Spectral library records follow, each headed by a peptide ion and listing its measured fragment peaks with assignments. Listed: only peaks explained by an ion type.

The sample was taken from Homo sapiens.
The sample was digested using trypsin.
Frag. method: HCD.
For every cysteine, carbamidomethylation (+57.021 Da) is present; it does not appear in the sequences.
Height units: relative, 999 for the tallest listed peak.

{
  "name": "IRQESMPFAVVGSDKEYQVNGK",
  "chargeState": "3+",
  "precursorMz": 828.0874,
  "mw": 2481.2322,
  "ms2": [[129.103, 217, "y1-H2O"], [147.113, 110, "y1"], [204.135, 384, "y2"], [217.134, 86, "internal PF-CO"], [245.129, 102, "internal PF"], [253.167, 98, "b2-NH3"], [301.151, 141, "y3-NH3"], [316.166, 132, "internal PFA"], [318.178, 523, "y3"], [417.247, 218, "y4"], [421.715, 322, "b7^2"], [483.257, 153, "y8^2"], [495.249, 259, "b8^2"], [521.759, 98, "b9-H2O^2"], [527.295, 125, "b4"], [530.768, 855, "b9^2"], [545.308, 174, "y5"], [580.303, 306, "b10^2"], [584.288, 131, "y10^2"], [612.798, 299, "y11^2"], [614.329, 106, "b5"], [662.333, 388, "y12^2"], [708.370, 265, "y6"], [711.870, 111, "y13^2"], [717.372, 121, "a6"], [745.368, 932, "b6"], [822.082, 298, "precursor-H2O^3"], [822.416, 569, "precursor-NH3^3"], [837.413, 248, "y7"], [887.950, 185, "b16^2"], [961.494, 97, "a8"], [965.508, 135, "y8"], [969.486, 92, "b17^2"], [969.983, 153, "b17^2+i"], [978.487, 99, "y18^2"], [989.488, 375, "b8"], [1032.530, 172, "a9"], [1033.517, 192, "b18^2"], [1060.527, 986, "b9"], [1080.543, 111, "y9"], [1083.038, 134, "b19^2"], [1131.605, 231, "a10"], [1140.066, 123, "b20^2"], [1140.563, 200, "b20^2+i"], [1159.595, 708, "b10"], [1167.570, 223, "y10"], [1207.566, 201, "y11-NH3"], [1224.589, 999, "y11"], [1258.668, 348, "b11"], [1306.630, 124, "y12-NH3"], [1315.685, 87, "b12"], [1323.659, 502, "y12"], [1422.729, 135, "y13"], [1517.747, 124, "b14"]]
}
Estimated confidence: firm, 99%